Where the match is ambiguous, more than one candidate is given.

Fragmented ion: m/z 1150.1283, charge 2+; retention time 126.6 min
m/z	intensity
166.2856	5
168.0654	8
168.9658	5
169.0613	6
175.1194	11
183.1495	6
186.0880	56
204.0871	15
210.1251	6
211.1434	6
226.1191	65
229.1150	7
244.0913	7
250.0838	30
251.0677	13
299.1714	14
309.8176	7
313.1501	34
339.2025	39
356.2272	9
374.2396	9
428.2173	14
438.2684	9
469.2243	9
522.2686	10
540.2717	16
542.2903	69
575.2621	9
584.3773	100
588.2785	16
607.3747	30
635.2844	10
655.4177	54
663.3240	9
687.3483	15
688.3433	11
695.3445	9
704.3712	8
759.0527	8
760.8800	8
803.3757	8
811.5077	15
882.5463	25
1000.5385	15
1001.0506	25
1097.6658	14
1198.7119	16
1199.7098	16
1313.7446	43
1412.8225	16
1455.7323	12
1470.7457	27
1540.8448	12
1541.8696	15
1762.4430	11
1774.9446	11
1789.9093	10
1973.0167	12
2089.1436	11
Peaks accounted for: 374.2396 y(3), 584.3773 y(5), 655.4177 y(6), 811.5077 y(8), 882.5463 y(9), 1097.6658 y(11), 1198.7119 y(12), 1313.7446 y(13), 1412.8225 y(14), 1540.8448 y(15), 1774.9446 y(17), 1000.5385 y(19)^2+, 186.0880 b(2), 299.1714 b(3), 356.2272 y(3)-H2O, 169.0613 b(2)-NH3, 1470.7457 b(14)-NH3, 313.1501 int(PQS), 339.2025 int(LPQ), 438.2684 int(PLQV), 588.2785 int(PQSFQ), 687.3483 int(PQSFQV), 1199.7098 y(12) isotope
Candidate sequences:
1) ANLPQSFQVDTSKAGVAPLQVK with an M+1 precursor [high]
Formula: C102H168N28O32
Bond coverage: 13 of 21
Source protein: Filamin-A (FLNA, P21333)
Taxon: Homo sapiens

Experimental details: Organism of origin: Homo sapiens. The sample: material: colon mucosa biopsy; clinical group: rheumatoid arthritis, gastrointestinal healthy; method: label-free LC-MS/MS, Q Exactive Plus, positive DDA. The digesting enzyme was trypsin. The fragments were produced by HCD.